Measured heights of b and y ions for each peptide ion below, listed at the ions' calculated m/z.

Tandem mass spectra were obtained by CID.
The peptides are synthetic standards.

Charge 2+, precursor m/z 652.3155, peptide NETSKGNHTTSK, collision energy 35
234.145 7 y_2
244.093 22 b_2
309.148 3 b_6^2
335.193 15 y_3
344.175 3 y_6^2
345.140 13 b_3
366.170 1 b_7^2
372.685 7 y_7^2
432.173 8 b_4
436.240 19 y_4
480.249 20 y_9^2
485.223 7 b_9^2
530.773 100 y_10^2
535.747 21 b_10^2
560.267 15 b_5
573.299 16 y_5
579.263 19 b_11^2
595.294 20 y_11^2
617.289 23 b_6
687.342 10 y_6
731.332 13 b_7
744.363 76 y_7
868.391 22 b_8
872.458 23 y_8
959.490 40 y_9
969.438 16 b_9
1060.538 30 y_10
1070.486 16 b_10
1157.518 38 b_11
1189.581 1 y_11

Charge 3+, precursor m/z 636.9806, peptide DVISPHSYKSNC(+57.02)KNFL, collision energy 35
215.103 7 b_2
261.158 1 y_4^2
279.170 1 y_2
325.169 1 b_6^2
328.187 4 b_3
341.173 1 y_5^2
393.213 1 y_3
398.195 1 y_6^2
415.219 3 b_4
450.217 1 b_8^2
512.271 2 b_5
514.264 9 b_9^2
521.308 4 y_4
587.290 7 y_9^2
614.801 9 b_11^2
630.806 6 y_10^2
649.330 1 b_6
681.339 1 y_5
699.335 13 y_11^2
736.362 1 b_7
747.862 37 y_12^2
791.378 56 y_13^2
815.886 3 b_14^2
847.920 100 y_14^2
882.414 3 y_7
889.420 7 b_15^2
897.454 2 y_15^2
899.426 2 b_8
1010.509 1 y_8
1027.521 1 b_9
1173.572 1 y_9
1260.604 1 y_10

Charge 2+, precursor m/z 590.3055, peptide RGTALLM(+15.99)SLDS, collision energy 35
214.130 1 b_2
221.077 10 y_2
315.178 1 b_3
334.161 1 y_3
380.213 1 b_7^2
386.215 3 b_4
421.193 7 y_4
423.729 6 b_8^2
480.271 16 b_9^2
499.299 11 b_5
537.784 100 b_10^2
568.228 9 y_5
612.383 15 b_6
681.312 7 y_6
759.418 22 b_7
794.396 2 y_7
846.450 7 b_8
865.434 1 y_8
959.534 32 b_9
966.481 1 y_9
1074.561 1 b_10

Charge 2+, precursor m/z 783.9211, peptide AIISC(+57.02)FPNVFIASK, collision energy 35
234.145 2 y_2
298.213 6 b_3
305.182 12 y_3
385.245 5 b_4
389.727 1 y_7^2
418.266 9 y_4
511.787 1 y_9^2
545.275 8 b_5
565.334 23 y_5
591.802 6 y_10^2
635.318 9 y_11^2
664.403 6 y_6
692.344 93 b_6
748.403 1 y_13^2
789.396 1 b_7
875.499 100 y_8
903.439 1 b_8
1002.508 14 b_9
1022.567 67 y_9
1149.576 8 b_10
1182.598 27 y_10
1262.660 14 b_11
1269.630 47 y_11
1333.697 6 b_12
1382.714 6 y_12
1420.729 2 b_13
1495.798 1 y_13